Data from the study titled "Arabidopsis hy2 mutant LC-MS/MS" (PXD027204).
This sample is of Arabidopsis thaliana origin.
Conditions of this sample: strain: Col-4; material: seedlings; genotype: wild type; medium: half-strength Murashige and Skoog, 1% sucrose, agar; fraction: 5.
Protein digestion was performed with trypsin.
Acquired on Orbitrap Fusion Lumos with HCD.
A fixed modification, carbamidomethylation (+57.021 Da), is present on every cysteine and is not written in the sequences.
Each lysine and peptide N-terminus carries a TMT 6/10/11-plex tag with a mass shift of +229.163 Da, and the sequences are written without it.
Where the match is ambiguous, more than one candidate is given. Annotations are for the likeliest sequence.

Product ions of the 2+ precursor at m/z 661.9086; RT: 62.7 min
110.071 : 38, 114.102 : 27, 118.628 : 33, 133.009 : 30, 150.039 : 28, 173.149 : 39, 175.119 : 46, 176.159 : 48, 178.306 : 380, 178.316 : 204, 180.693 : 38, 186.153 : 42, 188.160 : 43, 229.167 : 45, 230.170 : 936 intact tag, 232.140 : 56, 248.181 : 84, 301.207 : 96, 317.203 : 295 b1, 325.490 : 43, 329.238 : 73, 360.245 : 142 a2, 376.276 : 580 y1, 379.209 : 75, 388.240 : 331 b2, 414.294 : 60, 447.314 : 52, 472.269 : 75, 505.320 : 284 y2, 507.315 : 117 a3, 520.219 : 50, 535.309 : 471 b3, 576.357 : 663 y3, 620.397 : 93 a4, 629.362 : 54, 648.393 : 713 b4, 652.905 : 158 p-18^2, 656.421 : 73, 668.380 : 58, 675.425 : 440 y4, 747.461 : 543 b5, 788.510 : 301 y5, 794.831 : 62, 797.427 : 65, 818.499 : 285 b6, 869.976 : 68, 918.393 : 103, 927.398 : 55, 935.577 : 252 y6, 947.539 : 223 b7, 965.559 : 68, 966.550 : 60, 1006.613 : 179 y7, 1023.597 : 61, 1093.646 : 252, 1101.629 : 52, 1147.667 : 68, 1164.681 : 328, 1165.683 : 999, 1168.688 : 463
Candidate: SAFLVAEK
Probability: 99%
Lower-ranked matches: n/a
Elemental formula: C56[13C]8H105N11[15N]2O16 | Theoretical neutral mass: 1321.8011 Da | Error: +1.1 ppm | Share of listed intensity explained: 60% | Backbone bonds with an ion: 7 of 7 | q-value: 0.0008 | Precursor neutral mass: 1321.803 Da | Peptide ends: one end was not made by the enzyme | Stretches of unproven order: none